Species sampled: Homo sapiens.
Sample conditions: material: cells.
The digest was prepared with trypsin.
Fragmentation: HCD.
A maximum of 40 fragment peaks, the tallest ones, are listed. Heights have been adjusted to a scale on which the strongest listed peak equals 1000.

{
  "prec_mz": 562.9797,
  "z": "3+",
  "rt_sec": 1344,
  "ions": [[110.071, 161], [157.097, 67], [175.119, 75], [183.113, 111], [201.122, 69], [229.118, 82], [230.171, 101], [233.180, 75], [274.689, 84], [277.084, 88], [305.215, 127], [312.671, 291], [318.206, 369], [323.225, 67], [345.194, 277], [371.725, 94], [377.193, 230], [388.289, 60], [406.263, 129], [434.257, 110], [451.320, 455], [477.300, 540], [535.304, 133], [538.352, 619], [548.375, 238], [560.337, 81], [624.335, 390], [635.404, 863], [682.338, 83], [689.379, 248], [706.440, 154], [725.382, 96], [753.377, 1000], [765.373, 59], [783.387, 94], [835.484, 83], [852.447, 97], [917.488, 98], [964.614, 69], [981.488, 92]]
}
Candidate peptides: {"[+304.2071]-ETM[+15.9949]TIENPK[+304.2071]": "good"}
Modifications: a TMTpro tag on the N-terminus, oxidation on M3 and a TMTpro tag on K9 | Elemental formula: C60[13C]14H125N13[15N]4O24S | Calculated monoisotopic mass: 1685.9155 Da | Precursor error: +1.0 ppm | Explained intensity: 19% | Bond coverage: 6 of 8 | Taxon: Homo sapiens | Order not fixed by the main ion series: I5-N7
Ion assignments: 274.69 is y2^2; 305.22 is cleaved tag; 406.26 is a1; 434.26 is b1; 451.32 is y1; 535.30 is b2; 548.38 is y2; 682.34 is b3; 765.37 is b4-H2O; 783.39 is b4
Likely interfering peptide: [+304.2071]-TAM[+15.9949]EVEAPSK[+304.2071] (3+), giving 477.30 is b2; 538.35 is y2; 624.34 is b3; 635.40 is y3; 706.44 is y4; 753.38 is b4; 835.48 is y5; 852.45 is b5; 981.49 is b6